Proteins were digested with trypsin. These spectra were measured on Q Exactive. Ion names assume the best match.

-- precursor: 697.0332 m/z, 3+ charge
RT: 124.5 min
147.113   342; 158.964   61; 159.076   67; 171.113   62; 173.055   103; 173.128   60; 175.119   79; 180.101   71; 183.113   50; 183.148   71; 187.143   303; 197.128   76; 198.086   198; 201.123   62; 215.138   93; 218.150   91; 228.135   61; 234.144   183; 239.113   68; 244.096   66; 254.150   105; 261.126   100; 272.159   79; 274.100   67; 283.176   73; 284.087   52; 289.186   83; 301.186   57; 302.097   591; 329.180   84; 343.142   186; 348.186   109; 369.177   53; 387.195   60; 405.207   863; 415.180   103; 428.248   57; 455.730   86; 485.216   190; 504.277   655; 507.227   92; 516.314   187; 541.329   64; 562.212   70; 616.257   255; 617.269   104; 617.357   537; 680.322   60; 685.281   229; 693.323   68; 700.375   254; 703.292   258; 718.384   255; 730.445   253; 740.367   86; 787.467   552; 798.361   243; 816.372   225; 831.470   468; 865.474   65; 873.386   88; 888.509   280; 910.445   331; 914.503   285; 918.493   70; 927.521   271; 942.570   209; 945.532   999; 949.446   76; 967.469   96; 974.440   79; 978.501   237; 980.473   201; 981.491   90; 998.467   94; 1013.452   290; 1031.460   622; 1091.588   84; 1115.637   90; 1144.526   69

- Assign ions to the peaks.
  147.113 (y1 +K) | 234.144 (y2 +S) | 348.186 (y3 +N) | 405.207 (y4 +G) | 504.277 (y5 +V) | 617.357 (y6 +L) | 730.445 (y7 +L) | 787.467 (y8 +G) | 888.509 (y9 +T) | 945.532 (y10 +G) | 1115.637 (y12 +GI) | 239.113 (b2 +HT) | 485.216 (b4 +VM[Oxidation]) | 616.257 (b5 +M) | 703.292 (b6 +S) | 816.372 (b7 +L) | 873.386 (b8 +G) | 974.440 (b9 +T) | 1031.460 (b10 +G) | 680.322 (b14++) | 387.195 (y4-H2O) | 927.521 (y10-H2O) | 685.281 (b6-H2O) | 343.142 (b6-H2O++) | 798.361 (b7-H2O) | 910.445 (b9-CH4SO) | 967.469 (b10-CH4SO) | 1013.452 (b10-H2O) | 507.227 (b10-H2O++) | 159.076 (int(GT)) | 171.113 (int(LG)) | 173.128 (int(TV-CO)) | 183.113 (int(TV-H2O)) | 201.123 (int(TV)) | 228.135 (int(GIG)) | 254.150 (int(LGT-H2O)) | 272.159 (int(LGT)) | 329.180 (int(LGTG))

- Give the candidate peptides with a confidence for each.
  HTVM[Oxidation]MSLGTGIGTGLLVGNSK 95%

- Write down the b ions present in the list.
  b2, b4, b5, b6, b7, b8, b9, b10 and b14.

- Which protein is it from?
  High-affinity glutamine permease (GNP1, P48813), residues 153 to 173.

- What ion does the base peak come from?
  Assignment for m/z 945.532: y10, i.e. the last 10 residues (GTGLLVGNSK), charge 1+.

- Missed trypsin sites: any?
  The peptide contains none.